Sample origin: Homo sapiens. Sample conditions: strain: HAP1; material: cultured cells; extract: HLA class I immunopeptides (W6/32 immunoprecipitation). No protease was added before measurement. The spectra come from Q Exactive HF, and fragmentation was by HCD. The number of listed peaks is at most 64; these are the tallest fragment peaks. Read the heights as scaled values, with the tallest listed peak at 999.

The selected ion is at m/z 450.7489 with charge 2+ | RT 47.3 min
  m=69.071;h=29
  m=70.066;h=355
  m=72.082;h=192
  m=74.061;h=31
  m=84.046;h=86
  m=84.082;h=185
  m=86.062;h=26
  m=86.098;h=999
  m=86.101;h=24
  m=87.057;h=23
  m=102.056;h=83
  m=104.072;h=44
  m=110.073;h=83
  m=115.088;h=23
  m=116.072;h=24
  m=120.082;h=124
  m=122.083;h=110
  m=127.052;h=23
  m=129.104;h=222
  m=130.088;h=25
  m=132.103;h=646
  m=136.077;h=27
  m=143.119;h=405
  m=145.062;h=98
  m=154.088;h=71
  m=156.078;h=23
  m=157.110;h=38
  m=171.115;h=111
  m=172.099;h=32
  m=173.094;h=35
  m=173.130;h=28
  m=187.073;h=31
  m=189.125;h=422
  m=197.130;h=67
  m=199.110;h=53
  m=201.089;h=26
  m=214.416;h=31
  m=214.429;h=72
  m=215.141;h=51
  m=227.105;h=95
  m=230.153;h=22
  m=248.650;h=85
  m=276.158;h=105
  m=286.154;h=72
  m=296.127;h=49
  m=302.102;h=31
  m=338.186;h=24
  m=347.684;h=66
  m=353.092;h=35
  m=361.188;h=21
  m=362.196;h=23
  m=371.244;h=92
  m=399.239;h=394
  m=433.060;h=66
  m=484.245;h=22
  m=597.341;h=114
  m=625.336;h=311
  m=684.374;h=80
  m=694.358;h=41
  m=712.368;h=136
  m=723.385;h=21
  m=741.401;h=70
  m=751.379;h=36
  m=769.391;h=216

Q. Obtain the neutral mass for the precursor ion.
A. 899.483 Da, calculated as (m/z − 1.00728) × 2.

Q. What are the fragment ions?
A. 86.098: imm(L/I); 132.103: y1; 189.125: y2; 399.239: b3; 70.066: imm(P); 625.336: b5; 769.391: b7; 712.368: b6; 597.341: a5; 171.115: y2-H2O; 276.158: y3; 145.062: internal SG; 227.105: internal PE; 371.244: a3; 84.046: imm(E-H2O); 248.650: b4++; 102.056: imm(E); 684.374: a6; 286.154: b2; 741.401: a7; 347.684: b6-H2O++; 199.110: internal PE-CO; 694.358: b6-H2O; 751.379: b7-H2O; 127.052: internal SG-H2O; 484.245: y5-H2O

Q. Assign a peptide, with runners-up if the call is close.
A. RELPESGI
Confidence: 99%
Could also be: none found

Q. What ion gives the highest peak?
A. The peak at m/z 86.098 comes from imm(L/I), that is, the immonium ion of leucine or isoleucine.